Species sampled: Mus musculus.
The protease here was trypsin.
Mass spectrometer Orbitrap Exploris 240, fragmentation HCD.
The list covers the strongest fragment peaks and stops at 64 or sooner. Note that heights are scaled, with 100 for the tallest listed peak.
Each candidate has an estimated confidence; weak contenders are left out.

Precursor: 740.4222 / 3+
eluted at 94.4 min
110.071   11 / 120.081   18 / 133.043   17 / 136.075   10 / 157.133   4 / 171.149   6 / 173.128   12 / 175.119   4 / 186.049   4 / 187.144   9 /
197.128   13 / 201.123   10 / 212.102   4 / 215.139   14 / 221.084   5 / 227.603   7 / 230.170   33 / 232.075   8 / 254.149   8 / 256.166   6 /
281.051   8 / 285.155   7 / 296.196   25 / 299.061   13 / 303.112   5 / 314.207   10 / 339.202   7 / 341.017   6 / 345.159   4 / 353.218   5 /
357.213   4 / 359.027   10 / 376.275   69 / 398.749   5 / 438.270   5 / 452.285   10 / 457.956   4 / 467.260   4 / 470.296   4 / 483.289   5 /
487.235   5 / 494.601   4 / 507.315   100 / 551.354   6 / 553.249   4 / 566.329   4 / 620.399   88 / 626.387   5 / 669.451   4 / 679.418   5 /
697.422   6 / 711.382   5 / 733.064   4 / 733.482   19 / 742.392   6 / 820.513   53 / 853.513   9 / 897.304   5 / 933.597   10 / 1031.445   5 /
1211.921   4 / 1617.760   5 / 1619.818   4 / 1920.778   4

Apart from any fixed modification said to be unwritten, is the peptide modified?
Yes. To report: carbamidomethylation on C13 and a TMT 6/10/11-plex tag on K20.

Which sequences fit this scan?
ITVVGVGAVGMAC(cam)AISILMK(tmt)
Confidence in the match: confident, 99%

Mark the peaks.
mz,ion
376.275,y(1)
507.315,y(2)
620.399,y(3)
733.482,y(4)
820.513,y(5)
933.597,y(6)
215.139,b(2)
314.207,b(3)
470.296,b(5)
626.387,b(7)
697.422,b(8)
853.513,b(10)
197.128,b(2)-H2O
296.196,b(3)-H2O
452.285,b(5)-H2O
551.354,b(6)-H2O
679.418,b(8)-H2O
187.144,a(2)
173.128,TV-CO internal
201.123,TV internal
232.075,AC(cam) internal
256.166,VVG internal
285.155,GVGA internal
303.112,AC(cam)A internal
345.159,C(cam)AI internal
357.213,TVVG internal
133.043,immonium C(cam)
230.170,tag ion